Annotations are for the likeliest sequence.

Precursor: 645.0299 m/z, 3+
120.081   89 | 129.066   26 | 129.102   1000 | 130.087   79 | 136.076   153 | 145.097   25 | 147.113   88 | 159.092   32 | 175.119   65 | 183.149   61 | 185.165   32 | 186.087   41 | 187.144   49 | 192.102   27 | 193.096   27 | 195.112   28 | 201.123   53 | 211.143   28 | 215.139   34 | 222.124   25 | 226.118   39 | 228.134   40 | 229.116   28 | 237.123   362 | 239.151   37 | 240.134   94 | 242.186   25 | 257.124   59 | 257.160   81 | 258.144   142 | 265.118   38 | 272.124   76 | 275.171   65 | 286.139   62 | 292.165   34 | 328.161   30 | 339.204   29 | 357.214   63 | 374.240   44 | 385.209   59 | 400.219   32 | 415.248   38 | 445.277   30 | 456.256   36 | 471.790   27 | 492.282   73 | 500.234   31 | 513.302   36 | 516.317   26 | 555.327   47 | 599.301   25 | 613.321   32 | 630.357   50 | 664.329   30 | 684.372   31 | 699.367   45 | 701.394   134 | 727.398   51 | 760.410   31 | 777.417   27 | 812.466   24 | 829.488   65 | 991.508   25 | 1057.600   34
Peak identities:
147.113  y(1)
275.171  y(2)
374.240  y(3)
445.277  y(4)
516.317  y(5)
630.357  y(6)
701.394  y(7)
829.488  y(8)
415.248  y(8)(2+)
471.790  y(9)(2+)
1057.600  y(10)
265.118  b(2)
492.282  b(4)
664.329  b(6)
777.417  b(7)
991.508  b(9)
129.102  y(1)-H2O
130.087  y(1)-NH3
257.160  y(2)-H2O
258.144  y(2)-NH3
357.214  y(3)-NH3
684.372  y(7)-NH3
812.466  y(8)-NH3
237.123  a(2)
257.124  int(ANA)
272.124  int(VGD)
286.139  int(GDI)
328.161  int(ANAA)
385.209  int(VGDI)
400.219  int(KVGD)
136.076  imm(Y)
Proposed peptide: TYKVGDIVDIKANAAVQK (prob. 99%)
Chemical formula: C86H145N23O27
Monoisotopic mass: 1932.0680 Da
Matched intensity: 70%
Backbone bonds with an ion: 14 of 17
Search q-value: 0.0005
Measured neutral mass: 1932.068 Da
Residues the ladder does not order: T1-Y2, K3-V4, G5-D6

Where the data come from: Proteins were digested with trypsin. Instrument and fragmentation method: Q Exactive, HCD.